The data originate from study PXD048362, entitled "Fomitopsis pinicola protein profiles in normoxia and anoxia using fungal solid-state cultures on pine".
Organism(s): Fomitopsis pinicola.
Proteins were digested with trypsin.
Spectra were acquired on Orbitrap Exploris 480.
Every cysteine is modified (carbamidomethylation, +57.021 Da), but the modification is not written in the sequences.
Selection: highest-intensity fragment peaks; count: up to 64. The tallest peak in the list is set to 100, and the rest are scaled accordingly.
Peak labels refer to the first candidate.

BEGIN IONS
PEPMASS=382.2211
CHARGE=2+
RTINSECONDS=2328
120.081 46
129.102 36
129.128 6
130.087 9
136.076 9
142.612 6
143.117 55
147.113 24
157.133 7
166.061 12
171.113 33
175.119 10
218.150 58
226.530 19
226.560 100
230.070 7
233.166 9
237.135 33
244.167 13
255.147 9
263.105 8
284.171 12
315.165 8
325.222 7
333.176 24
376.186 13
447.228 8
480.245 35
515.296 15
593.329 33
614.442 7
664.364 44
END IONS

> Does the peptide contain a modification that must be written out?
None.

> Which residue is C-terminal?
Lysine (K).

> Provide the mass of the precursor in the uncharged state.
762.428 Da, where the mass equals 2 times (m/z − 1.00728).

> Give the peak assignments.
Imm-F 120.081 | y1-H2O 129.102 | y1-NH3 130.087 | a2 143.117 | y1 147.113 | b2 171.113 | y2 218.150 | y3-H2O 315.165 | y3 333.176 | int LFD 376.186 | y4 480.245 | y5 593.329 | y6 664.364

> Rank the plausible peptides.
VALFDAK
Conf.: near certain
Other candidates: -

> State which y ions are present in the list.
y1, y2, y3, y4, y5 and y6.

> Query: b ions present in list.
b2.

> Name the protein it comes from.
Eukaryotic translation initiation factor 3 subunit I (TIF34, A0A165TTV4, Daedalea quercina), residues 172 to 178; the same sequence is also encoded elsewhere (other genes: 1).